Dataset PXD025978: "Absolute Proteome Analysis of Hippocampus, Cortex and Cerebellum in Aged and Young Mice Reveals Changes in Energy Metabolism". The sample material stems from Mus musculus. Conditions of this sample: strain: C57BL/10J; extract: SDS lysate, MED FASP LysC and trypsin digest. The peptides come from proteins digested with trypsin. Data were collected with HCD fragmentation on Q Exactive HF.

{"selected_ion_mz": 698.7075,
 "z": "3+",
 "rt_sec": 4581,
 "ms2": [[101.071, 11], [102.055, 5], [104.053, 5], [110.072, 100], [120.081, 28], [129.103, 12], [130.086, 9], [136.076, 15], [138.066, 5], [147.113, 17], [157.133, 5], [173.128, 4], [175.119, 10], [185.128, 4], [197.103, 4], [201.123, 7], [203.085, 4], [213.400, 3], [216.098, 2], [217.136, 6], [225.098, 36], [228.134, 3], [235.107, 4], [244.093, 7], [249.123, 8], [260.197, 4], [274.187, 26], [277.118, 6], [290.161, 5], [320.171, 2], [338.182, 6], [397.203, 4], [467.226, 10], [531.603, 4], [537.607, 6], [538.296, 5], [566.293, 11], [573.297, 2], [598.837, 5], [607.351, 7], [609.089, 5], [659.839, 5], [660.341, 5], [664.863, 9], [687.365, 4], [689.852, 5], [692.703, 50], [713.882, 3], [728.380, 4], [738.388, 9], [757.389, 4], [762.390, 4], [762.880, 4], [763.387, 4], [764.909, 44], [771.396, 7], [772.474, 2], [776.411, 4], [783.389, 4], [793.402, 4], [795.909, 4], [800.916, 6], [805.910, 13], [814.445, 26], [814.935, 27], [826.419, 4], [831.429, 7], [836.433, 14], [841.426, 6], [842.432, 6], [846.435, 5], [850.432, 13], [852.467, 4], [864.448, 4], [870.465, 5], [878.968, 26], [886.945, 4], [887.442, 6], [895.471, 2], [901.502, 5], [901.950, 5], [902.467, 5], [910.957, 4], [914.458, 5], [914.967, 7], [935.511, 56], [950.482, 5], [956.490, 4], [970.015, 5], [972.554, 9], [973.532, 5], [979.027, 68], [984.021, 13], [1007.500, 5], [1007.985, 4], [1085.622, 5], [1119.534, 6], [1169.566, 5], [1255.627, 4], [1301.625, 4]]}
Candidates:
  HSIEVPIPRDGEYVVEVR (confidence 99%)
PTMs: none; Error: +4.8 ppm; Cleavages seen: 10 of 17; Source protein: Contactin-1 (Cntn1, P12960); Protein positions: 962-979; Measured neutral mass: 2093.101 Da
Labelled peaks:
Imm-H: 110.072
y17++: 979.027
y16++: 935.511
precursor-H2O+++: 692.703
y13++: 764.909
b2: 225.098
y2: 274.187
y14++: 814.445
y15++: 878.968
Imm-Y: 136.076
b5: 566.293
b4: 467.226
y1: 175.119
int SI: 201.123
b3: 338.182
y8: 950.482
y17-H2O++: 970.015
b16-H2O++: 901.950
y11++ isotope: 660.341
y15-NH3++: 870.465
a5: 538.296
b15++: 846.435
Imm-E: 102.055
y11++: 659.839
b16++: 910.957
int SI-CO: 173.128
a2: 197.103
b3-H2O: 320.171